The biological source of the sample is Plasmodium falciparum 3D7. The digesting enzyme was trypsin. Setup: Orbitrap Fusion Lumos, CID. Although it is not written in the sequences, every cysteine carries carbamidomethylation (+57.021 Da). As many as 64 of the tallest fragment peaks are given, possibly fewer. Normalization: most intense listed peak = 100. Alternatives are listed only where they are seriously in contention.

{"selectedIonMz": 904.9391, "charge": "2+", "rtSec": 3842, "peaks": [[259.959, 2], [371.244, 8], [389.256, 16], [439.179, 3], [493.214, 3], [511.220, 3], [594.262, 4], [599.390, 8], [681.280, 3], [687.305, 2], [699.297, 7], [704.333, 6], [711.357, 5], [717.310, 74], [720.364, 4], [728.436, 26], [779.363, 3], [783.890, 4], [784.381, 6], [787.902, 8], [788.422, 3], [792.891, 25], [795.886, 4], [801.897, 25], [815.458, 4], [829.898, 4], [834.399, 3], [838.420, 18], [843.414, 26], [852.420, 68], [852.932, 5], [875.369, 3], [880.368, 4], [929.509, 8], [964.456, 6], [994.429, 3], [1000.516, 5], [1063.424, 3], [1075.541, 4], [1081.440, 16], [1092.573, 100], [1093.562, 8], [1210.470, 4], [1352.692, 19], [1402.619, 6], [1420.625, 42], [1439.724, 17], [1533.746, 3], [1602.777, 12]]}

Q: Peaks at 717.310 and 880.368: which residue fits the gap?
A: A difference of 163.058 is observed; it matches tyrosine (Y), residue mass 163.063.

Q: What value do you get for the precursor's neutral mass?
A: Neutral mass: 1807.864 Da; formula: (m/z − 1.00728) × 2.

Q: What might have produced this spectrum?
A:
1. KFLPLESNYPYSYTS	0.99

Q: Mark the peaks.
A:
b3-18	371.244
b3	389.256
y4-18	439.179
internal-YPYS	511.220
b5	599.390
y6-18	699.297
b12-18^2+	711.357
y6	717.310
b12^2+	720.364
b6	728.436
b13-18^2+	792.891
b13^2+	801.897
b7	815.458
b14-18^2+	843.414
b14^2+	852.420
y7	880.368
b8	929.509
y9-18	1063.424
b9-17	1075.541
y9	1081.440
b9	1092.573
b11	1352.692
y12-18	1402.619
y12	1420.625
b12	1439.724
b13	1602.777

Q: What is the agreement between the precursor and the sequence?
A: Against the calculated m/z of 904.9407, the error is -1.8 ppm.